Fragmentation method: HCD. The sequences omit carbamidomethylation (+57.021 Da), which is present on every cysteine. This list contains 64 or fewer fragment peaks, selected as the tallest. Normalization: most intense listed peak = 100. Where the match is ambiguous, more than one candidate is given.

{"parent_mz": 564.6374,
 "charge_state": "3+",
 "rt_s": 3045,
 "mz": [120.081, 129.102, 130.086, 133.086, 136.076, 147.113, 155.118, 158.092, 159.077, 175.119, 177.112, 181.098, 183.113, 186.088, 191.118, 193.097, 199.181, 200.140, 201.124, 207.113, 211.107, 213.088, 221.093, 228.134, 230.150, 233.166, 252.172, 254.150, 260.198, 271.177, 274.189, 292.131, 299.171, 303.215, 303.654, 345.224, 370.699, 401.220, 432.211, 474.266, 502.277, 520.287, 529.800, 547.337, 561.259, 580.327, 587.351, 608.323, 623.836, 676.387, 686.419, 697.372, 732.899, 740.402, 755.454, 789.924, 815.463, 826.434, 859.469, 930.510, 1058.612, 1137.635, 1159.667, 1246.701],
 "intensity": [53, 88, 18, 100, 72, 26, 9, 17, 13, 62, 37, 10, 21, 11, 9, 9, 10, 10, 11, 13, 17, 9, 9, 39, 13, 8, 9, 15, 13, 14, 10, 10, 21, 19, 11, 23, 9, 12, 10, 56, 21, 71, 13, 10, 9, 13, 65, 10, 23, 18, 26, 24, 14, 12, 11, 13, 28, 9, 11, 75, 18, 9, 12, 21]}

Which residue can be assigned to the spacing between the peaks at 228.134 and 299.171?
The two peaks differ by 71.037; this matches alanine (A), residue mass 71.037.

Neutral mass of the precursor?
Taking the proton mass 1.00728 off the m/z and then multiplying by 3 gives 1690.890 Da.

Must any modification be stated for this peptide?
None.

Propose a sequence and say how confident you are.
1. LNAFSTKDEVIEAVR, 0.99

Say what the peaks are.
587.351: y5, 175.119: y1, 474.266: y4, 120.081: immonium F, 228.134: b2, 815.463: y7, 686.419: y6, 697.372: y12++, 345.224: y3, 623.836: y11++, 299.171: b3, 158.092: y1-NH3, 211.107: b2-NH3, 732.899: y13++, 271.177: a3, 529.800: y9++, 580.327: y10++, 200.140: a2, 432.211: STKD internal, 274.189: y2

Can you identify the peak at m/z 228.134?
The ion b2 accounts for m/z 228.134: the first 2 residues (LN), charge 1+.

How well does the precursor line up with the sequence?
We calculate m/z 564.6369, so the error is +0.8 ppm.